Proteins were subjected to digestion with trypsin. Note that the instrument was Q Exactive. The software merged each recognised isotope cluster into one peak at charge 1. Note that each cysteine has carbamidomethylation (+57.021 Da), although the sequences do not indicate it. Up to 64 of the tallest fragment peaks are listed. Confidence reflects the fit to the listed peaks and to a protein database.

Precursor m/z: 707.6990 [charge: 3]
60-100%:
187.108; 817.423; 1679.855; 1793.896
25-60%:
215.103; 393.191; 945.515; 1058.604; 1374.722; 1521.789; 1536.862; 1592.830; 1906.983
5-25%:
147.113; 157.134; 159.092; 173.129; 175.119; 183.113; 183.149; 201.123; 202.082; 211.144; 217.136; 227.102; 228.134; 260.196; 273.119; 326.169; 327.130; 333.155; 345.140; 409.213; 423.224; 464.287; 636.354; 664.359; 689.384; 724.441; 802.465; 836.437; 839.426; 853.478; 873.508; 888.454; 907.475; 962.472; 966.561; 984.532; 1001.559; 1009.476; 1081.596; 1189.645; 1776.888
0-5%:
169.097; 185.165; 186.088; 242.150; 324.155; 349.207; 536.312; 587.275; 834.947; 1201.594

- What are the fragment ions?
  y1 +R = 175.119; y3 +SM = 393.191; y7 = 817.423; y7++ = 409.213; y8 +K = 945.515; y9 +I = 1058.604; y10 +M = 1189.645; y12 +GQ = 1374.722; y13 +F = 1521.789; y14 +A = 1592.830; y15 +S = 1679.855; y16 +N = 1793.896; y17 +L = 1906.983; b2 +DV = 215.103; y16-NH3 = 1776.888; y16-H2O++ = 888.454; a2 = 187.108; int. PL-CO = 183.149; int. GQ = 186.088; int. NS = 202.082; int. PL = 211.144; int. LN = 228.134; int. NSA = 273.119; int. FGQ = 333.155

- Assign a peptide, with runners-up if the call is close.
  1) DVLNSAFGQMIKPLVDSMR (0.99)

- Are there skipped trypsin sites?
  None present.